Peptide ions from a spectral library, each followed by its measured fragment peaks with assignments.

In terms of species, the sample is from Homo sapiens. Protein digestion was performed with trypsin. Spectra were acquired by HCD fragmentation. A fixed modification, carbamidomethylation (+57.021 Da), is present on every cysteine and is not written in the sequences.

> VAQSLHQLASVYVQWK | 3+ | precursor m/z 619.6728
m=136.076;h=19.25 = Imm-Y, m=143.118;h=43.29 = a2, m=159.113;h=15.80
m=171.113;h=39.92 = b2, m=201.124;h=17.33 = int SL, m=229.119;h=20.63
m=235.144;h=8.93, m=299.172;h=10.21 = b3, m=300.155;h=7.88
m=333.193;h=29.74 = y2, m=384.187;h=8.01, m=391.198;h=8.73 = int YVQ
m=425.252;h=22.66, m=443.242;h=13.37 = y3-H2O, m=444.225;h=14.71 = y3-NH3
m=461.252;h=20.24 = y3, m=466.242;h=9.06 = int QSLH, m=499.300;h=7.59
m=560.320;h=43.53 = y4, m=577.277;h=11.54 = int YVQW, m=650.364;h=7.60
m=723.383;h=100.00 = y5, m=730.342;h=10.56, m=764.405;h=12.54 = b7
m=778.420;h=9.58, m=780.427;h=9.93, m=814.904;h=10.97
m=822.453;h=19.32 = y6, m=834.946;h=13.33 = y14-H2O++, m=835.445;h=26.90 = y14-NH3++
m=843.951;h=8.53 = y14++, m=844.451;h=14.29 = y14++ iso1, m=849.461;h=11.38
m=877.489;h=12.37 = b8, m=879.476;h=15.16 = y15++, m=909.484;h=62.35 = y7
m=948.523;h=13.45 = b9, m=980.523;h=24.55 = y8, m=1017.549;h=21.97 = b10-H2O
m=1093.602;h=8.92 = y9
How sure: 0.99

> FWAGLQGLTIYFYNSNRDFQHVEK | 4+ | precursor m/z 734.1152
m=110.071;h=11.75 = Imm-H, m=120.081;h=36.92 = Imm-F, m=136.076;h=27.81 = Imm-Y
m=143.118;h=7.70, m=159.092;h=6.86 = Imm-W, m=175.087;h=31.87
m=187.086;h=10.06, m=187.144;h=15.81, m=210.079;h=6.76
m=242.150;h=10.90 = int LQ, m=254.150;h=6.93, m=258.145;h=7.04 = y2-H2O
m=276.157;h=8.12 = y2, m=283.145;h=11.65, m=306.160;h=31.07 = a2
m=334.154;h=29.83 = b2, m=375.224;h=9.76 = y3, m=512.279;h=12.04 = y4
m=575.299;h=14.45 = b5, m=687.329;h=14.15 = y11++, m=703.358;h=7.31 = b6
m=723.325;h=7.36, m=736.820;h=10.65, m=760.373;h=18.97 = b7
m=768.862;h=39.88 = y12++, m=786.854;h=7.11, m=787.411;h=8.69 = y6
m=842.395;h=55.67 = y13++, m=850.874;h=7.02, m=851.384;h=8.48
m=915.413;h=11.21 = y14-NH3++, m=923.928;h=100.00 = y14++, m=956.498;h=15.65 = b9-H2O
m=980.468;h=33.97 = y15++, m=1030.997;h=35.14 = y16++, m=1031.496;h=48.76 = y16++ iso1
m=1088.029;h=8.01, m=1107.039;h=8.07 = y18-H2O++, m=1107.539;h=14.11 = y18-NH3++
m=1116.045;h=22.71 = y18++
How sure: 0.99

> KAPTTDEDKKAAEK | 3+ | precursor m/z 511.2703
m=110.071;h=3.79, m=129.102;h=100.00 = y1-H2O, m=130.086;h=8.92 = y1-NH3
m=141.102;h=2.96, m=145.097;h=3.81, m=147.112;h=11.76 = y1
m=155.117;h=7.83, m=169.097;h=2.84, m=171.112;h=6.26
m=173.092;h=3.01, m=175.119;h=3.23, m=181.096;h=2.14
m=182.129;h=3.63 = b2-H2O, m=183.113;h=4.57 = b2-NH3, m=199.107;h=4.98
m=200.139;h=5.95 = b2, m=204.134;h=2.52, m=240.133;h=1.82
m=258.144;h=2.57 = y2-H2O, m=276.154;h=1.93 = y2, m=282.146;h=1.93
m=347.191;h=2.66 = y3, m=415.182;h=3.30 = int PTTD, m=418.229;h=6.26 = y4
m=546.325;h=4.68 = y5, m=567.785;h=2.30 = y10++, m=618.310;h=2.15 = y11++
m=659.249;h=3.17 = int PTTDED, m=666.834;h=6.37 = y12++, m=674.418;h=2.79 = y6
m=702.350;h=2.46 = y13++, m=779.333;h=4.45, m=789.435;h=2.32
m=790.406;h=1.82, m=849.402;h=2.58, m=891.467;h=1.91
m=892.417;h=3.15, m=918.487;h=2.13 = y8, m=1134.559;h=3.99 = y10
m=1235.619;h=1.93 = y11
How sure: 0.99

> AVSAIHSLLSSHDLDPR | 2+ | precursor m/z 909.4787
m=171.113;h=1.32 = b2, m=175.119;h=4.91 = y1, m=240.134;h=1.76 = b3-H2O
m=254.160;h=1.63 = y2-H2O, m=255.145;h=1.58 = y2-NH3, m=258.145;h=1.58 = b3
m=272.171;h=100.00 = y2, m=311.171;h=5.09 = b4-H2O, m=329.181;h=3.63 = b4
m=343.198;h=1.19, m=414.270;h=1.08 = a5, m=442.267;h=1.62 = b5
m=500.282;h=1.96 = y4, m=551.332;h=2.02 = a6, m=579.323;h=4.97 = b6
m=587.305;h=1.40, m=648.343;h=1.12 = b7-H2O, m=666.355;h=4.51 = b7
m=688.845;h=3.75 = y12++, m=761.427;h=2.78 = b8-H2O, m=779.443;h=3.51 = b8
m=797.880;h=1.45, m=839.397;h=1.85 = y7, m=892.527;h=3.17 = b9
m=900.472;h=1.31 = parent-H2O++, m=900.967;h=1.94 = parent-NH3++, m=926.431;h=4.88 = y8
m=961.550;h=1.42 = b10-H2O, m=968.472;h=2.35, m=1039.512;h=4.74 = y9
m=1105.526;h=6.34, m=1152.602;h=2.90 = y10, m=1239.634;h=6.18 = y11
m=1318.659;h=2.68 = b13, m=1376.685;h=6.62 = y12, m=1378.705;h=1.47
m=1431.758;h=1.30 = b14, m=1489.769;h=1.14 = y13, m=1528.778;h=2.92 = b15-H2O
m=1546.784;h=31.64 = b15
How sure: 0.99

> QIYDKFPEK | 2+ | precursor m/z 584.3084
m=129.066;h=5.75, m=129.103;h=33.62 = y1-H2O, m=130.087;h=16.41 = y1-NH3
m=136.076;h=31.74 = Imm-Y, m=147.113;h=30.22 = y1, m=185.092;h=5.26
m=196.145;h=26.78, m=197.129;h=32.06, m=214.155;h=57.23 = a2
m=224.139;h=18.64 = b2-H2O, m=227.103;h=13.50 = int PE, m=242.151;h=11.07 = b2
m=255.020;h=19.65, m=258.145;h=5.88 = y2-H2O, m=284.010;h=14.27
m=373.209;h=66.11 = y3, m=454.977;h=14.90, m=455.968;h=10.19
m=463.737;h=17.96 = y7++, m=464.958;h=16.11, m=465.955;h=5.66
m=477.979;h=5.33, m=478.212;h=5.52, m=478.978;h=11.62
m=479.971;h=12.07, m=496.990;h=20.78, m=502.236;h=11.84 = b4-H2O
m=520.279;h=28.47 = y4, m=554.262;h=15.67 = int YDKF, m=567.304;h=6.75
m=575.302;h=73.14 = parent-H2O++, m=575.797;h=100.00 = parent-NH3++, m=630.330;h=9.76 = b5-H2O
m=648.375;h=15.92 = y5, m=759.379;h=8.81, m=760.369;h=15.82
m=763.400;h=20.04 = y6, m=778.380;h=14.82 = b6-NH3, m=926.464;h=50.44 = y7
m=955.418;h=5.53
How sure: 0.99